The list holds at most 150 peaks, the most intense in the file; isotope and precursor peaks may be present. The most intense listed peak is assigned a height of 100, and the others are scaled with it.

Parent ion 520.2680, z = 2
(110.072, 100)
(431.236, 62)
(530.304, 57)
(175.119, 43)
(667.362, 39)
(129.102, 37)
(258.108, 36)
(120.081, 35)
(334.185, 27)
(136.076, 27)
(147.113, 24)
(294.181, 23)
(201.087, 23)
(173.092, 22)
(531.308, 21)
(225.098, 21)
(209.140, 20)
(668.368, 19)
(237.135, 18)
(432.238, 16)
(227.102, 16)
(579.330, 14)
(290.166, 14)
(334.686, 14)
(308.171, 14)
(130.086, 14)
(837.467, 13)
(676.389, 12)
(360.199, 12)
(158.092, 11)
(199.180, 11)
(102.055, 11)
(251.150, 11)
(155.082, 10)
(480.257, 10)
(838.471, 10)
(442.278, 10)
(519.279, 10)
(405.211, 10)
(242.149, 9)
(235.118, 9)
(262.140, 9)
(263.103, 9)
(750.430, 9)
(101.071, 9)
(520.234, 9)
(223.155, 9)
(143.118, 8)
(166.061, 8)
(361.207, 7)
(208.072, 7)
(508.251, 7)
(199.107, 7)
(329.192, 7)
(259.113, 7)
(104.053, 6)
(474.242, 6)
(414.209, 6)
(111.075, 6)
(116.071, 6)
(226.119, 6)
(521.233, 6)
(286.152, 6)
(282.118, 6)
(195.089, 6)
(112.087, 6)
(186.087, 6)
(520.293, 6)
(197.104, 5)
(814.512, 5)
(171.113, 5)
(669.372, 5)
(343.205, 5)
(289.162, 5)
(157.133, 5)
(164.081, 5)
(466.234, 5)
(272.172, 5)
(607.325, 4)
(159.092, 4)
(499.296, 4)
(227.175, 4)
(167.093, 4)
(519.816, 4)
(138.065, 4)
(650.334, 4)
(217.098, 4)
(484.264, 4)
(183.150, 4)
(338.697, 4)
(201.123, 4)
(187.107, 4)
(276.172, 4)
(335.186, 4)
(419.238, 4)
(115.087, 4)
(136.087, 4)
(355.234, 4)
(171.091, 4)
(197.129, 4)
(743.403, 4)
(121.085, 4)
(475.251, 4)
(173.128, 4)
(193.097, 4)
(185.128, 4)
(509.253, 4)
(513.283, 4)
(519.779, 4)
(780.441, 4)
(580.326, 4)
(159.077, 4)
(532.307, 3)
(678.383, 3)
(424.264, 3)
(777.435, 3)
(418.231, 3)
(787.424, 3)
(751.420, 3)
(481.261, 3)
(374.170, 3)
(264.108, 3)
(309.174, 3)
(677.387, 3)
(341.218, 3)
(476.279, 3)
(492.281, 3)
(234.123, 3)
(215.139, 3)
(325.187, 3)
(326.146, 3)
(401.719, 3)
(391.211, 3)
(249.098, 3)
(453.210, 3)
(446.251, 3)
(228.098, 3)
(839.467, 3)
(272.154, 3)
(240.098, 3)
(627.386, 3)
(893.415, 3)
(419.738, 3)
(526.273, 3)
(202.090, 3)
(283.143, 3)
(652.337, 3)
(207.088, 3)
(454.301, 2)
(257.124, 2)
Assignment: FDTPHLGPR (99%)
Monoisotopic mass: 1038.5247 Da
Intensity explained: 22%
Bond coverage: 7 of 8
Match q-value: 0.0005
Protein match: Protein kinase C-like (NCU06544, P87253)
Protein positions: 150-158
Organism: Neurospora crassa
Residues whose order the peaks leave open: F1-D2
Annotation: 110.072 = imm H | 111.075 = imm H iso1 | 112.087 = imm R-NH3 | 120.081 = imm F | 121.085 = imm F iso1 | 158.092 = y1-NH3 | 175.119 = y1 | 263.103 = b2 | 264.108 = b2 iso1 | 272.172 = y2 | 290.166 = y5++ | 308.171 = internal HLG | 309.174 = internal HLG iso1 | 329.192 = y3 | 338.697 = y6++ | 424.264 = y4-H2O | 442.278 = y4 | 579.330 = y5 | 676.389 = y6 | 677.387 = y6 iso1 | 777.435 = y7

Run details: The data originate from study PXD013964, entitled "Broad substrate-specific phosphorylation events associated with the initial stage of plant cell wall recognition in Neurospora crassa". The sample derives from Neurospora crassa. Digestion of the proteins employed trypsin. Acquisition was done on Q Exactive.